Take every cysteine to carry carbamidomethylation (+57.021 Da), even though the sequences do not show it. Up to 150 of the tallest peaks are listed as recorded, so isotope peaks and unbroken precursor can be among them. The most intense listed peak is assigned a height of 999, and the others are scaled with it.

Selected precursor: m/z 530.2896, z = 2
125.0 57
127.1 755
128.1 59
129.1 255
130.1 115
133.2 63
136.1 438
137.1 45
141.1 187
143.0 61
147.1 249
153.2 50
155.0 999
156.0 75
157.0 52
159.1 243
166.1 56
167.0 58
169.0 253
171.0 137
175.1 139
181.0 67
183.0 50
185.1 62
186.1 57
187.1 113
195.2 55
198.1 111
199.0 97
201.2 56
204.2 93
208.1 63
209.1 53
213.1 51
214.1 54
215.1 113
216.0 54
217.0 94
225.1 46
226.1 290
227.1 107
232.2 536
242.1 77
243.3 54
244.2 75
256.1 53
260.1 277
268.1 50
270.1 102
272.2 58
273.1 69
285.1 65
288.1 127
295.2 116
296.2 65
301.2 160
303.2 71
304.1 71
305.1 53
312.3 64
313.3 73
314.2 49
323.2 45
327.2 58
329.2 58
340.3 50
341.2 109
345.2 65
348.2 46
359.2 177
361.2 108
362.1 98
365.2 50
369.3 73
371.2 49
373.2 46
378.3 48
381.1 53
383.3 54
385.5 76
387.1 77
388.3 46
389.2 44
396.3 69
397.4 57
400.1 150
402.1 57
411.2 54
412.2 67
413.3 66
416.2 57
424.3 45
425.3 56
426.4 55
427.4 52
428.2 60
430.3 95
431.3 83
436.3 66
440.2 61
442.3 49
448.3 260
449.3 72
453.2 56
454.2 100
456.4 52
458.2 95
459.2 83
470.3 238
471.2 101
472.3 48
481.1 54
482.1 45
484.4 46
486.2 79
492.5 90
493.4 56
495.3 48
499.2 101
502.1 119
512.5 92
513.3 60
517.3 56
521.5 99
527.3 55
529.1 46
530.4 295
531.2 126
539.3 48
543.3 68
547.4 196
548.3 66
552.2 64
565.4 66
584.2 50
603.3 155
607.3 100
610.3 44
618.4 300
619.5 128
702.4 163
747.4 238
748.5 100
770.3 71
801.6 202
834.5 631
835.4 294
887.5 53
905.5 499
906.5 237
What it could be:
1. GPASEAVSTIK | 99%
Calculated monoisotopic mass: 1058.5608 Da
Bond coverage: 9 of 10
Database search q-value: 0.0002
Measured neutral mass: 1058.565 Da
What each peak is:
* 127.1 = a2
* 129.1 = y1-H2O
* 147.1 = y1
* 155.0 = b2
* 198.1 = a3
* 226.1 = b3
* 260.1 = y2
* 285.1 = a4
* 295.2 = b4-H2O
* 361.2 = y3
* 430.3 = y4-H2O
* 442.3 = b5
* 448.3 = y4
* 449.3 = y4 iso1
* 521.5 = p-H2O^2+
* 547.4 = y5
* 548.3 = y5 iso1
* 618.4 = y6
* 619.5 = y6 iso1
* 747.4 = y7
* 748.5 = y7 iso1
* 834.5 = y8
* 835.4 = y8 iso1
* 887.5 = y9-H2O
* 905.5 = y9
* 906.5 = y9 iso1

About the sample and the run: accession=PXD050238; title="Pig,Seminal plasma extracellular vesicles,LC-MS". The biological material was derived from Sus scrofa domesticus. Extracellular vesicles isolated from seminal plasma by differential ultracentrifugation and 0.22 µm filtration; lysed in 8 M urea, reduced, alkylated, trypsin-digested by FASP; C18 nano-LC with 12-step separation on Orbitrap Fusion, data-dependent MS/MS. Sample conditions: strain: Yorkshire; material: seminal plasma extracellular vesicles; extract: ultracentrifugation-isolated vesicles, urea lysis, FASP trypsin digest. Protease for the digest: trypsin. The measurements used Orbitrap Fusion as the mass spectrometer and HCD for fragmentation. The fragment scans are low resolution (about ±0.5 m/z).